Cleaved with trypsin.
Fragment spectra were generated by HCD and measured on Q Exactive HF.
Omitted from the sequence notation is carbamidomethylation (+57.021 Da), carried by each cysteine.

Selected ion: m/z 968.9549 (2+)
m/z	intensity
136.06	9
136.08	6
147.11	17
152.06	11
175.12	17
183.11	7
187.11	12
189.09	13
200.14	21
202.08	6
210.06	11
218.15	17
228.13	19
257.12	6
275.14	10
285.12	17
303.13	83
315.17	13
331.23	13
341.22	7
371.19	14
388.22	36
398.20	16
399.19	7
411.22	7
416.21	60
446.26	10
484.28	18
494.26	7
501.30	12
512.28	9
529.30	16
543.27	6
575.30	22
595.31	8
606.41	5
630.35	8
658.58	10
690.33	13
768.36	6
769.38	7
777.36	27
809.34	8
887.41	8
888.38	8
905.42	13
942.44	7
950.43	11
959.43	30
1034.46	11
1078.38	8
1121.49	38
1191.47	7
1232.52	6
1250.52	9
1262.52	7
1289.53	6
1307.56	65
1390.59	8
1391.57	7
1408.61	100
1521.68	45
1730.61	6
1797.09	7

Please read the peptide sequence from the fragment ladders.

A neutral mass of 1935.895 Da follows from the precursor at m/z 968.9549 with charge 2+.

y ladder, read from the C-terminal end, beginning with water plus a proton (19.018):
y1 147.11: +128.09 = K
y2 218.15: +71.04 = A
y3 331.23: +113.08 = L/I
y4 446.26: +115.03 = D
y5 575.30: +129.04 = E
y6 690.33: +115.03 = D
y7 777.36: +87.03 = S
y8 905.42: +128.06 = Q
y9 1034.46: +129.04 = E
y10 1121.49: +87.03 = S
y11 1250.52: +129.03 = E
y 1408.61: +158.09 = a gap of unknown composition
y 1521.68: +113.07 = L/I
MH+ exceeds the last y ion by 415.22, corresponding to a gap of unknown composition

b series, N-terminal residue first, counted from a proton (1.007):
b2 189.09: +188.08 = a gap that could be S + T
b3 303.13: +114.04 = N
b4 416.21: +113.08 = L/I
b5 529.30: +113.09 = L/I
b6 630.35: +101.05 = T

b 630.35 plus y 1250.52 differs from the neutral mass plus two protons by 57.04 = G

What the steps support is <gap 188.08>NLLTGESEQSDEDLAK; they leave the rest open. Mass does not tell L from I, so L stands for either.

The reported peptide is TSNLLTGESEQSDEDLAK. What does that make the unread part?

TS accounts for the 188.08 gap (calc. 188.080).
The whole peptide comes to 1935.891 Da, against 1935.895 measured.

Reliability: secure
What each peak is: 147.11: y1+; 189.09: b2+; 200.14: y2-H2O+; 202.08: internal SN; 218.15: y2+; 228.13: internal NL; 275.14: a3+; 285.12: b3-H2O+; 303.13: b3+; 315.17: internal SNL; 331.23: y3+; 341.22: internal NLL; 388.22: a4+; 398.20: b4-H2O+; 399.19: b4-NH3+; 416.21: b4+; 446.26: y4+; 501.30: a5+; 512.28: b5-NH3+; 529.30: b5+; 575.30: y5+; 630.35: b6+; 690.33: y6+; 777.36: y7+; 887.41: y8-H2O+; 888.38: y8-NH3+; 905.42: y8+; 1034.46: y9+; 1121.49: y10+; 1232.52: y11-H2O+; 1250.52: y11+; 1289.53: y12-H2O+; 1307.56: y12+; 1390.59: y13-H2O+; 1391.57: y13-NH3+; 1408.61: y13+; 1521.68: y14+